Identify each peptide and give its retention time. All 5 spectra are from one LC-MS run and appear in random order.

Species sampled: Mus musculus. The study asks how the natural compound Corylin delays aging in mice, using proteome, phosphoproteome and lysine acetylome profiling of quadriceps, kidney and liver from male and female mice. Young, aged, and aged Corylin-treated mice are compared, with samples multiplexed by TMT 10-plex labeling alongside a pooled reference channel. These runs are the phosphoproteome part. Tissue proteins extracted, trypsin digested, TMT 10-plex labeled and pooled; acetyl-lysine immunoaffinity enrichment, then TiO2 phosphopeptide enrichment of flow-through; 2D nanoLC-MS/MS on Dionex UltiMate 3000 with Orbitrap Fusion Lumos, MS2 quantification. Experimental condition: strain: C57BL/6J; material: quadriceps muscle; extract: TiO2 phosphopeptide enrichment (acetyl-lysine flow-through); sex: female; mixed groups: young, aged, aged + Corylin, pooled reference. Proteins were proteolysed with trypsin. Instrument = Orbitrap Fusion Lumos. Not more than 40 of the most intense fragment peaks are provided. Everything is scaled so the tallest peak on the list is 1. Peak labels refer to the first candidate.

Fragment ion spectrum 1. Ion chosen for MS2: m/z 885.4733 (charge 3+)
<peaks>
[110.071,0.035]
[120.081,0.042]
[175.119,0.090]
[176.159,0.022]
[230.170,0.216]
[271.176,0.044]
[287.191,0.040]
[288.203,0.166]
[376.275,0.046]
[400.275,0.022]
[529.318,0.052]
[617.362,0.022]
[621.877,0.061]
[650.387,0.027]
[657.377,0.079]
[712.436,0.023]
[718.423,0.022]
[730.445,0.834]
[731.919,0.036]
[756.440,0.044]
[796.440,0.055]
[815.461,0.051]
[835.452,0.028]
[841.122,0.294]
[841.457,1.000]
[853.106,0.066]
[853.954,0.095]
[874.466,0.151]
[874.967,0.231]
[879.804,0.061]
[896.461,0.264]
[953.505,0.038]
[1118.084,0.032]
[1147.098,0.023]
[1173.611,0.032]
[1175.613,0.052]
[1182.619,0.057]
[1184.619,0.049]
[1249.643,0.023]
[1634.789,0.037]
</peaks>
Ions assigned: 730.445 y6, 230.170 tag ion, 288.203 y2, 853.954 b11^2+, 175.119 y1, 657.377 b4, 621.877 b7^2+, 879.804 prec-17^3+, 796.440 b10^2+, 529.318 b3, 1184.619 y17^2+, 756.440 b5, 271.176 y2-17, 287.191 b1, 731.919 b9^2+, 650.387 b8^2+, 712.436 y6-18, 400.275 b2, 617.362 y5
Best hit: [+229.1629]-GLEQVEK[+229.1629]GYEDW[+31.9898]LLSEIR
Chance of being right: 90%
Runners-up: none
RT: 77.8 min

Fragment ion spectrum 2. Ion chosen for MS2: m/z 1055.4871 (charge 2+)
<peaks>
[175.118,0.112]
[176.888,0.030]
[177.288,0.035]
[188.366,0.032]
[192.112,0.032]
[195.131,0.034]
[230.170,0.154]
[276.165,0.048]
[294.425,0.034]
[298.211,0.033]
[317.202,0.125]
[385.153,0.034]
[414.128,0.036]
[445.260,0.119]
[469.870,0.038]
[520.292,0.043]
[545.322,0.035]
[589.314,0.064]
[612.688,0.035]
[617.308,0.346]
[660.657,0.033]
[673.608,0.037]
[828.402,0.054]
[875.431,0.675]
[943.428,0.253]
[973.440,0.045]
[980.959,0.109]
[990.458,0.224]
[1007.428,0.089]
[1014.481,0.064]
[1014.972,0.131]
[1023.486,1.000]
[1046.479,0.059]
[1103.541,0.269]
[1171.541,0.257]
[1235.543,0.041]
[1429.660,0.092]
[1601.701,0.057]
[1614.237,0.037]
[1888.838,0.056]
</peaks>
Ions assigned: 1023.486 prec-64^2+, 875.431 y8, 617.308 b4, 1103.541 y10, 1171.541 b9-64, 943.428 b7-64, 990.458 y9, 230.170 tag ion, 317.202 b1, 445.260 b2, 175.118 y1, 1429.660 y13-64, 1007.428 b7, 589.314 a4, 1046.479 prec-18^2+, 828.402 b6-64, 276.165 y2, 973.440 y9-17, 1235.543 b9
Best hit: [+229.1629]-SQGDM[+15.9949]QDLN[+0.9840]GNNQSVTR
Chance of being right: 99%
Runners-up: none
RT: 20.1 min

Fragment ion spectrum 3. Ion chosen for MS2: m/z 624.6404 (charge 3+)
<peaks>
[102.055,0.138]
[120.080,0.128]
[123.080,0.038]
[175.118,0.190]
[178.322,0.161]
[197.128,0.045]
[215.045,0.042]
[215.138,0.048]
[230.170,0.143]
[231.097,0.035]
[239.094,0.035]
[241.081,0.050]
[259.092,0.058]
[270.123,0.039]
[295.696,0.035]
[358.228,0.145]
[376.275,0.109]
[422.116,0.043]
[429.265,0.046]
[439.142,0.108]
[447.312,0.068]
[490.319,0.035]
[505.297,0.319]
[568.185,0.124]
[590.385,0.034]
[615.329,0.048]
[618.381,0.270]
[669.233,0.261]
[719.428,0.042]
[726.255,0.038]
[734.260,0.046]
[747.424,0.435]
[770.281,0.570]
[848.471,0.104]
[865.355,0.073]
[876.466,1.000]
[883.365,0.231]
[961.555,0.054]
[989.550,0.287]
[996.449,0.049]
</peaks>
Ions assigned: 876.466 b5, 770.281 y6, 747.424 b4, 505.297 b2, 989.550 b6, 618.381 b3, 669.233 y5, 883.365 y7, 175.118 y1, 358.228 b1, 230.170 tag ion, 102.055 immonium E, 120.080 immonium F, 568.185 y4, 439.142 y3, 848.471 a5, 865.355 y7-18, 259.092 internal EE, 961.555 a6, 241.081 internal EE-18, 996.449 y8, 215.138 internal LT, 197.128 internal LT-18, 422.116 y3-17, 719.428 a4, 231.097 internal TQ[+0.9840], 590.385 a3
Best hit: [+229.1629]-QFLEELLTTQ[+0.9840]C[+45.9877]DR
Chance of being right: 99%
Runners-up: none
RT: 83.4 min

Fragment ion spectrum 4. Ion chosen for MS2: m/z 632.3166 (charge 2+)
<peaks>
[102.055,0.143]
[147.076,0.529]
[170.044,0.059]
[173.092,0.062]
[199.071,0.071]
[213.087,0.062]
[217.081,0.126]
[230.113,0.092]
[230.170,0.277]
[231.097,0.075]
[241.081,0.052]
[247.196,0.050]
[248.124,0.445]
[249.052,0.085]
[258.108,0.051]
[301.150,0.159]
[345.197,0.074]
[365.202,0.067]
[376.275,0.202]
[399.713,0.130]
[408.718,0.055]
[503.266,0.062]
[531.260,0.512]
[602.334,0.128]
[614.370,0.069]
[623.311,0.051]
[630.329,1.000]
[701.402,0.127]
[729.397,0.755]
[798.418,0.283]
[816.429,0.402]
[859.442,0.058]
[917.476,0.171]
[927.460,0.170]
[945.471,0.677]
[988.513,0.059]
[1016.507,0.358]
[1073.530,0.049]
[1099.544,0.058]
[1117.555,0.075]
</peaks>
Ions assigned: 630.329 b4, 729.397 b5, 945.471 b7, 147.076 y1, 531.260 b3, 248.124 y2, 816.429 b6, 1016.507 b8, 798.418 b6-18, 230.170 tag ion, 917.476 a7, 927.460 b7-18, 301.150 y3-18, 102.055 immonium E, 602.334 a4, 701.402 a5, 217.081 internal SE, 230.113 y2-18, 1117.555 b9, 231.097 y2-17, 345.197 b1, 199.071 internal SE-18, 503.266 a3, 173.092 internal AT, 988.513 a8, 1099.544 b9-18, 623.311 prec-18^2+
Best hit: [+229.1629]-DGEVVSEATQ
Chance of being right: 99%
Runners-up: none
RT: 28.0 min

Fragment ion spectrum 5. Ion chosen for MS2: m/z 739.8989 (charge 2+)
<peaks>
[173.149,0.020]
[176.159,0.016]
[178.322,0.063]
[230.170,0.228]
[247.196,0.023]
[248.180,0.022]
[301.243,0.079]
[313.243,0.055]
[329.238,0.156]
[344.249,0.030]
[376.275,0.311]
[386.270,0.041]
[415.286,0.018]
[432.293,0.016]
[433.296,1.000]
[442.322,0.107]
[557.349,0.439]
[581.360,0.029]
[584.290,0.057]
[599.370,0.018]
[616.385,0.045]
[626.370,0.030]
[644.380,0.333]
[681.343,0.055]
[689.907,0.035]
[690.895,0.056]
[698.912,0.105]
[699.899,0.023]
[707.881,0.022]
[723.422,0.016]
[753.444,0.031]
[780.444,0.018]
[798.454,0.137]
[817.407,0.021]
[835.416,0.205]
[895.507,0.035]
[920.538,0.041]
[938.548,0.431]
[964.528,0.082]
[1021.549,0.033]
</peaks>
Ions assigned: 433.296 y2, 557.349 b3, 644.380 b4, 376.275 y1, 230.170 tag ion, 835.416 y6, 329.238 b1, 798.454 b6, 442.322 b2, 301.243 a1, 584.290 y3, 681.343 y4, 616.385 a4, 895.507 b7, 626.370 b4-18, 780.444 b6-18, 415.286 y2-18, 723.422 b5-18
Best hit: [+229.1629]-VLDSPGPC[+47.9847]GK[+229.1629]
Chance of being right: 90%
Runners-up: none
RT: 41.4 min